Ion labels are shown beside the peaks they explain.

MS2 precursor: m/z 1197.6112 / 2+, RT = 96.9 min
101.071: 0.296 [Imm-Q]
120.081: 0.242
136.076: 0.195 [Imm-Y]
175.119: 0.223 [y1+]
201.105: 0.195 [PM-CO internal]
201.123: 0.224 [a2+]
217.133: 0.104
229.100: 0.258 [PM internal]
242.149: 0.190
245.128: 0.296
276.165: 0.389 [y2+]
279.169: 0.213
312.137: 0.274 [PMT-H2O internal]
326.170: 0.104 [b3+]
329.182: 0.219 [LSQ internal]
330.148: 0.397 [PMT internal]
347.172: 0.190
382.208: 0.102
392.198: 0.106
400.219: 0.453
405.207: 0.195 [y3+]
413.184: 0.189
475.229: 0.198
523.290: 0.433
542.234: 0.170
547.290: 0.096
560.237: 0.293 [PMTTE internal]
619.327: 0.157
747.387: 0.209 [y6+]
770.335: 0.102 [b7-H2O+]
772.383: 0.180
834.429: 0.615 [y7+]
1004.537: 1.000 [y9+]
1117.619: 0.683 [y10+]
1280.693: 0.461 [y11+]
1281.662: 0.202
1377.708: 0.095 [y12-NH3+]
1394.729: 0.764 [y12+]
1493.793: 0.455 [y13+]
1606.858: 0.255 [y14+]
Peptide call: DLPMTTELVNYLGLSQTLETR - confident, 99%
PTMs: none | Calculated mass: 2393.2148 Da | Mass error: -2.9 ppm | Explained intensity: 69% | Measured neutral mass: 2393.208 Da | Order not shown by the fragments: D1-P3, M4-E7, G13-L14, Q16-L18

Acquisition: The sample was sourced from Drosophila melanogaster. Proteins were cut into peptides with trypsin. Mass spectrometer: Q Exactive. Fragmentation method: HCD.